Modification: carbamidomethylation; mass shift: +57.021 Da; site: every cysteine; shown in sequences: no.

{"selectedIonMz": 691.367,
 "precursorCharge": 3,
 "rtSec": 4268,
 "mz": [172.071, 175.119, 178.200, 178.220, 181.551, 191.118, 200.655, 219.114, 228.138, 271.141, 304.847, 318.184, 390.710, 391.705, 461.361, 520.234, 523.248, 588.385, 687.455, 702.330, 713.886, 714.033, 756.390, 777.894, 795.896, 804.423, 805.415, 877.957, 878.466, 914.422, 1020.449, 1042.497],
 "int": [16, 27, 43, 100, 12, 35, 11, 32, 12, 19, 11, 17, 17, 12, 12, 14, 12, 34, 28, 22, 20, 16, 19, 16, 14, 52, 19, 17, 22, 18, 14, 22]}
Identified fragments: y(1) at 175.119, a(2) at 191.118, b(2) at 219.114, b(3) at 318.184, y(5) at 588.385, y(6) at 687.455, y(14)-NH3 2+ at 795.896, y(14) 2+ at 804.423, y(15) 2+ at 877.957, y(15) 2+ iso1 at 878.466
First choice: AFVFPKESDNSYVTLKAR [strong, 90%]
Mods: none
Elemental formula: C95H146N24O28
Monoisotopic mass: 2071.0738 Da
Matched intensity: 38%
Cleavages seen: 6 of 17
Source protein: Pentraxin family member (CRP, F7DHQ1)
Location: 26-43
Measured neutral mass: 2071.079 Da

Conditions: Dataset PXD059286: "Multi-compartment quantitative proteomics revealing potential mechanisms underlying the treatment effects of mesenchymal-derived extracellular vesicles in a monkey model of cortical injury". The sample is from Macaca mulatta. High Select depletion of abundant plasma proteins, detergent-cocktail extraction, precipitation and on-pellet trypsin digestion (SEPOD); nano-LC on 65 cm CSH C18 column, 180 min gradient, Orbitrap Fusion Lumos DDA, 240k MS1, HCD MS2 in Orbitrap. The sample: material: depleted plasma; health: cortical injury of primary motor cortex; time: 14 days after injury (before second infusion). Digestion of the proteins employed trypsin. How were the spectra acquired? On Orbitrap Fusion Lumos, using HCD.